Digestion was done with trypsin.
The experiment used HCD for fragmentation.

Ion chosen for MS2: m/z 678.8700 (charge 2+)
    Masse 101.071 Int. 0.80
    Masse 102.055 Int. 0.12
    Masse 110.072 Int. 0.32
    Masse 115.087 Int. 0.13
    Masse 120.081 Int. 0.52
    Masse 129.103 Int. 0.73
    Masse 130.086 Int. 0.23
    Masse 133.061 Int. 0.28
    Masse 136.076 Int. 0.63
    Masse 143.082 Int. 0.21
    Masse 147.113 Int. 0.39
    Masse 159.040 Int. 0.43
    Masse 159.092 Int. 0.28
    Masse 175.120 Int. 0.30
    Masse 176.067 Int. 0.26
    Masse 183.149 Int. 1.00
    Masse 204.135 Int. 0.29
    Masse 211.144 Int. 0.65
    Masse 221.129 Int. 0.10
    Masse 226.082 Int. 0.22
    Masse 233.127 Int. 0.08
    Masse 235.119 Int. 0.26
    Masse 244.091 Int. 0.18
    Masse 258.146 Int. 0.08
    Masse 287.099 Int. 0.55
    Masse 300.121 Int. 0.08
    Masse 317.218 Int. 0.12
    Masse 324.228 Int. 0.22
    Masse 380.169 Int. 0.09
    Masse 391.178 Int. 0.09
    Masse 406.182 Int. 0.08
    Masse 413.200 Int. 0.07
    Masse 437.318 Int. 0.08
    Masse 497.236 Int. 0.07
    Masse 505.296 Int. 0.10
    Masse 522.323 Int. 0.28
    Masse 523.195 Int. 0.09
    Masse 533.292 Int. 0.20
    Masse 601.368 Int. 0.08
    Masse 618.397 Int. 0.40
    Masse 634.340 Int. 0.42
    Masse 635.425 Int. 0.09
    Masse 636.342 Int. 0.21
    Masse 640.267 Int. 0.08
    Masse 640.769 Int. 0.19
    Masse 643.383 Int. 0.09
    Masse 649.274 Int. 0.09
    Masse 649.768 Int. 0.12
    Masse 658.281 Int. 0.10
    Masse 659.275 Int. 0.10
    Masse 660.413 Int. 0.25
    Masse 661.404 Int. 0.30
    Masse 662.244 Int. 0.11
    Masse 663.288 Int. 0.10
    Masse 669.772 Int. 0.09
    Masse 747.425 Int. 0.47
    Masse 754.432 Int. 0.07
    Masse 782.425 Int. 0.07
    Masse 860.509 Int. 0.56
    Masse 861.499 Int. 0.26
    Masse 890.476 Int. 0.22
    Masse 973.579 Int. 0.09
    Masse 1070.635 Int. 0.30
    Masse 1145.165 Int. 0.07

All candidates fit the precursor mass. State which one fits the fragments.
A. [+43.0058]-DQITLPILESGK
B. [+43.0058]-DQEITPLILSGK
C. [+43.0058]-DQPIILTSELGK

[+43.0058]-DQPIILTSELGK, choice C. Count of matched b and y ions: 6 for A, 5 for B and 10 for C.

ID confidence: very strong, 99%
Peak annotations:
147.113  y1+
204.135  y2+
317.218  y3+
533.292  y5+
634.340  y6+
747.425  y7+
860.509  y8+
159.040  b1+
287.099  b2+
497.236  b4+
129.103  y1-H2O+
130.086  y1-NH3+
324.228  int PII
101.071  immonium Q
102.055  immonium E